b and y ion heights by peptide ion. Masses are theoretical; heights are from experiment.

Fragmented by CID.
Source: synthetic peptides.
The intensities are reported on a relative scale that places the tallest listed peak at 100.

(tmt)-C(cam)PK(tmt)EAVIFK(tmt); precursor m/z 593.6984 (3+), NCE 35
(376.276; 11) <y1>
(390.201; 14) <b1>
(422.759; 3) <b3++>
(487.254; 18) <b2>
(523.344; 49) <y2>
(572.333; 100) <b6++>
(628.875; 27) <b7++>
(636.428; 17) <y3>
(646.921; 2) <y7++>
(695.447; 49) <y8++>
(702.410; 4) <b8++>
(735.497; 8) <y4>
(806.534; 9) <y5>
(844.512; 2) <b3>
(935.576; 1) <y6>
(1044.591; 1) <b5>
(1143.660; 1) <b6>

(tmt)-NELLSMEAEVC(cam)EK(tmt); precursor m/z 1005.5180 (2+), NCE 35
(344.213; 15) <b1>
(376.276; 26) <y1>
(473.256; 72) <b2>
(505.318; 12) <y2>
(586.340; 76) <b3>
(665.349; 52) <y3>
(699.424; 65) <b4>
(764.417; 49) <y4>
(769.394; 7) <y11++>
(786.456; 43) <b5>
(893.460; 30) <y5>
(917.496; 20) <b6>
(964.497; 66) <y6>
(1046.539; 53) <b7>
(1093.540; 42) <y7>
(1117.576; 28) <b8>
(1224.580; 40) <y8>
(1246.619; 46) <b9>
(1311.612; 100) <y9>
(1345.687; 25) <b10>
(1424.696; 46) <y10>
(1505.718; 6) <b11>
(1537.780; 24) <y11>
(1634.760; 12) <b12>
(1666.823; 9) <y12>

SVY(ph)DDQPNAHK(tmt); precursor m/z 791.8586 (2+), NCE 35
(376.276; 100) <y1>
(398.237; 24) <y5++>
(430.137; 21) <b3>
(462.267; 15) <y6++>
(513.335; 91) <y2>
(519.780; 42) <y7++>
(545.164; 24) <b4>
(577.294; 23) <y8++>
(584.372; 47) <y3>
(604.224; 4) <b10++>
(660.191; 83) <b5>
(698.415; 38) <y4>
(748.343; 35) <y10++>
(795.467; 8) <y5>
(885.303; 7) <b7>
(923.526; 29) <y6>
(999.346; 2) <b8>
(1038.553; 16) <y7>
(1070.383; 8) <b9>
(1153.580; 3) <y8>
(1207.442; 11) <b10>

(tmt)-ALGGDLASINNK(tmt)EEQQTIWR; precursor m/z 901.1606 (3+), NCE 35
(301.207; 19) <b1>
(361.198; 10) <y2>
(414.291; 25) <b2>
(471.313; 10) <b3>
(474.282; 6) <y3>
(528.334; 6) <b4>
(545.270; 5) <y8++>
(575.330; 13) <y4>
(643.361; 100) <b5>
(703.389; 11) <y5>
(756.445; 24) <b6>
(780.920; 16) <y10++>
(806.975; 17) <b12++>
(827.482; 32) <b7>
(831.447; 40) <y6>
(837.942; 21) <y11++>
(871.496; 33) <b13++>
(894.484; 3) <y12++>
(914.514; 16) <b8>
(936.017; 49) <b14++>
(960.490; 24) <y7>
(973.518; 19) <y14++>
(1000.047; 17) <b15++>
(1027.599; 11) <b9>
(1030.060; 60) <y15++>
(1064.076; 21) <b16++>
(1089.532; 19) <y8>
(1114.600; 5) <b17++>
(1116.084; 22) <y17++>
(1141.641; 10) <b10>
(1144.595; 3) <y18++>
(1171.142; 11) <b18++>
(1201.137; 2) <y19++>
(1255.684; 16) <b11>
(1264.182; 41) <b19++>
(1446.790; 3) <y9>
(1560.833; 3) <y10>
(1674.876; 8) <y11>
(1874.992; 2) <y13>

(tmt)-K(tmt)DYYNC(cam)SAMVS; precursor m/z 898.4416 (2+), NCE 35
(571.816; 2) <b5++>
(587.428; 1) <b1>
(651.831; 5) <b6++>
(695.347; 9) <b7++>
(702.455; 8) <b2>
(730.866; 59) <b8++>
(796.386; 100) <b9++>
(845.920; 79) <b10++>
(865.518; 1) <b3>
(1028.582; 2) <b4>
(1142.625; 2) <b5>
(1460.724; 1) <b8>

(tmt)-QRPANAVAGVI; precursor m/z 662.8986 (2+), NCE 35
(398.735; 1) <b5++>
(434.254; 7) <b6++>
(483.788; 14) <b7++>
(484.288; 5) <y10++>
(514.330; 3) <b2>
(519.306; 22) <b8++>
(547.817; 87) <b9++>
(597.351; 100) <b10++>
(796.463; 1) <b5>
(867.500; 2) <b6>
(966.568; 6) <b7>
(967.568; 4) <y10>
(1037.605; 4) <b8>
(1094.627; 9) <b9>
(1193.695; 1) <b10>

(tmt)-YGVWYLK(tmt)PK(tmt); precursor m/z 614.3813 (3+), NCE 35
(376.276; 10) <y1>
(393.234; 9) <b1>
(415.797; 15) <y3++>
(450.255; 8) <b2>
(472.339; 29) <y4++>
(473.328; 100) <y2>
(549.323; 21) <b3>
(553.871; 23) <y5++>
(646.910; 37) <y6++>
(684.908; 84) <b7++>
(696.444; 8) <y7++>
(724.955; 36) <y8++>
(733.434; 2) <b8++>
(735.403; 14) <b4>
(830.586; 6) <y3>
(898.466; 12) <b5>
(943.670; 5) <y4>
(1011.550; 9) <b6>
(1106.734; 2) <y5>
(1292.813; 3) <y6>
(1368.808; 2) <b7>

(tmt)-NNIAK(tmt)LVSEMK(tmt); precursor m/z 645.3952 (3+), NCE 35
(188.642; 2) <y1++>
(344.213; 10) <b1>
(376.276; 19) <y1>
(458.256; 20) <b2>
(500.321; 52) <b5++>
(507.316; 31) <y2>
(556.863; 58) <b6++>
(571.340; 18) <b3>
(606.397; 100) <b7++>
(646.904; 1) <y7++>
(649.913; 8) <b8++>
(682.423; 27) <y8++>
(714.435; 41) <b9++>
(723.391; 73) <y4>
(738.965; 16) <y9++>
(779.955; 12) <b10++>
(795.986; 18) <y10++>
(822.459; 28) <y5>
(935.543; 14) <y6>
(999.635; 2) <b5>
(1112.719; 2) <b6>
(1211.788; 3) <b7>

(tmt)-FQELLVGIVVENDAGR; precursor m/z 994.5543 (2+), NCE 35
(303.178; 15) <y3>
(377.239; 14) <b1>
(418.204; 2) <y4>
(505.297; 19) <b2>
(515.270; 4) <y10++>
(532.247; 16) <y5>
(634.340; 57) <b3>
(661.290; 8) <y6>
(747.424; 69) <b4>
(760.358; 17) <y7>
(859.427; 41) <y8>
(860.508; 100) <b5>
(959.576; 70) <b6>
(972.511; 19) <y9>
(1016.598; 33) <b7>
(1029.532; 95) <y10>
(1128.601; 57) <y11>
(1129.682; 52) <b8>
(1228.750; 20) <b9>
(1241.685; 39) <y12>
(1327.819; 9) <b10>
(1354.769; 29) <y13>
(1456.861; 7) <b11>
(1483.812; 13) <y14>
(1570.904; 2) <b12>
(1611.870; 10) <y15>
(1685.931; 14) <b13>
(1813.990; 4) <b15>

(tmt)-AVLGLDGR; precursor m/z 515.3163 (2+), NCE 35
(175.119; 24) <y1>
(230.629; 21) <y4++>
(232.140; 68) <y2>
(301.207; 16) <b1>
(315.682; 2) <y6++>
(347.167; 17) <y3>
(400.276; 26) <b2>
(460.251; 2) <y4>
(570.381; 20) <b4>
(630.357; 11) <y6>
(683.465; 29) <b5>
(729.425; 10) <y7>
(798.492; 100) <b6>
(855.514; 15) <b7>

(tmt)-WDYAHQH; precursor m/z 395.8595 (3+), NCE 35
(156.077; 9) <y1>
(211.101; 24) <y3++>
(246.619; 11) <y4++>
(284.135; 5) <y2>
(328.151; 100) <y5++>
(416.250; 2) <b1>
(421.194; 36) <y3>
(451.722; 14) <b5++>
(492.231; 17) <y4>
(515.751; 26) <b6++>
(531.276; 88) <b2>
(655.295; 1) <y5>
(694.340; 21) <b3>
(765.377; 11) <b4>

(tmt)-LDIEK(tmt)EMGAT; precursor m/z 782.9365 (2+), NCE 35
(343.254; 7) <b1>
(458.281; 45) <b2>
(529.337; 9) <b5++>
(571.365; 7) <b3>
(593.858; 40) <b6++>
(659.378; 27) <b7++>
(687.889; 45) <b8++>
(700.408; 17) <b4>
(723.407; 100) <b9++>
(865.465; 15) <y6>
(994.508; 9) <y7>
(1057.666; 2) <b5>
(1107.592; 30) <y8>
(1186.708; 2) <b6>
(1222.619; 13) <y9>
(1317.749; 1) <b7>

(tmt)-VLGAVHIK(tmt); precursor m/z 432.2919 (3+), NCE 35
(313.713; 53) <y3++>
(329.239; 1) <b1>
(363.247; 4) <y4++>
(376.276; 53) <y1>
(403.758; 100) <b6++>
(442.323; 1) <b2>
(460.300; 18) <b7++>
(483.819; 1) <y7++>
(489.360; 58) <y2>
(499.344; 2) <b3>
(570.381; 19) <b4>
(626.419; 8) <y3>
(669.450; 51) <b5>
(806.509; 1) <b6>